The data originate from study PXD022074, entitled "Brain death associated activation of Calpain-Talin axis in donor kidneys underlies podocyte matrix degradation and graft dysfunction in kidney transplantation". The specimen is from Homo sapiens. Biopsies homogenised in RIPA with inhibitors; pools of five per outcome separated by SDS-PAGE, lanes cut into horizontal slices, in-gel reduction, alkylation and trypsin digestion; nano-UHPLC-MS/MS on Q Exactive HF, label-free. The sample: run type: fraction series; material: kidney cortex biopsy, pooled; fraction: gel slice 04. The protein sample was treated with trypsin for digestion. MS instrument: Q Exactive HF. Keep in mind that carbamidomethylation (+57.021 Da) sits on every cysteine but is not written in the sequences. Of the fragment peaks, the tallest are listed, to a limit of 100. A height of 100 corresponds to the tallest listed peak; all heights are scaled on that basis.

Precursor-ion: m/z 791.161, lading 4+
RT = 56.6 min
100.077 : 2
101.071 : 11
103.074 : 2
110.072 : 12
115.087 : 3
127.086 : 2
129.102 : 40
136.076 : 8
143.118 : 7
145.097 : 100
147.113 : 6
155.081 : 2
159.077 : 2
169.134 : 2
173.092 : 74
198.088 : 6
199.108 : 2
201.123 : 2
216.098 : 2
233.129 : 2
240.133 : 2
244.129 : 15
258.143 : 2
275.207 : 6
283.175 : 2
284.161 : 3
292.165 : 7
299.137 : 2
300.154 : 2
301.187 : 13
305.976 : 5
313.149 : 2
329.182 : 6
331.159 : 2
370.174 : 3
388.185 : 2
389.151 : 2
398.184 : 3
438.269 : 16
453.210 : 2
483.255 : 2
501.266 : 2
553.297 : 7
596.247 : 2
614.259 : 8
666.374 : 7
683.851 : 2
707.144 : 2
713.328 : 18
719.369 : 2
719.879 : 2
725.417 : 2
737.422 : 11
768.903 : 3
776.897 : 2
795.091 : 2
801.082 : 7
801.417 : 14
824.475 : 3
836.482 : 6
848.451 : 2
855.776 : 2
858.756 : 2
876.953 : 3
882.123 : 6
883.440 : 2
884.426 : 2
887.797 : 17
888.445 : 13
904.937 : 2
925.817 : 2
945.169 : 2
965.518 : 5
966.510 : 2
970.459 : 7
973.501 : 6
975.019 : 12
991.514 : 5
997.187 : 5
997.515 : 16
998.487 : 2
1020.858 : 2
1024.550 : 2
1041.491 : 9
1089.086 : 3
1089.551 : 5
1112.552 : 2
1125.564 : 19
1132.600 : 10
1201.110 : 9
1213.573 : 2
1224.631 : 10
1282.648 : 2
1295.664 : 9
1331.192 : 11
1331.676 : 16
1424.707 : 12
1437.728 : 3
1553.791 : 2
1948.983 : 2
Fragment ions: y1 +K at 147.11; y2 +K at 275.21; y3 +Y at 438.27; y4 +D at 553.30; y5 +L at 666.37; y6 +A at 737.42; y7 +V at 836.48; y8 +E at 965.52; y9 +C at 1125.56; y10 +V at 1224.63; y11 +A at 1295.66; y12 +E at 1424.71; y13++ +K at 776.90; y15++ +SL at 876.95; y17++ +PV at 975.02; y18++ +V at 1024.55; y19++ +E at 1089.09; y20++ +S at 1132.60; y21++ +H at 1201.11; y21+++ at 801.08; y22++ +Y at 1282.65; y23++ +P at 1331.19; y23+++ at 887.80; y26+++ +SGI at 973.50; y27+++ +A at 997.19; y28+++ +A at 1020.86; b2 +TA at 173.09; b3 +A at 244.13; b4 +S at 331.16; b5 +G at 388.19; b6 +I at 501.27; b12 at 1213.57; y1-H2O at 129.10; y17-NH3++ at 966.51; b2-H2O at 155.08; b4-H2O at 313.15; b5-H2O at 370.17; b6-H2O at 483.26; a2 at 145.10; internal-AS at 159.08; internal-ASG-H2O at 198.09; internal-SL at 201.12; internal-ASG at 216.10; internal-KE-H2O at 240.13; internal-KE at 258.14; internal-PVS at 284.16; internal-YK at 292.17; internal-EAV at 300.15; internal-KEA at 329.18; internal-VCE at 389.15; internal-PYH at 398.18; internal-HSEV at 453.21; internal-PYHSE at 614.26; internal-PYHSEV at 713.33; Imm-H at 110.07; Imm-Y at 136.08; y21+++ M+1 at 801.42; y27+++ M+1 at 997.52
Best match: TAASGIPYHSEVPVSLKEAVCEVALDYKK, probability 0.99
Molecular formula: C141H225N35O45S | Calculated monoisotopic mass: 3160.6115 Da | Matched intensity: 78% | Organism: Homo sapiens | Measured neutral mass: 3160.615 Da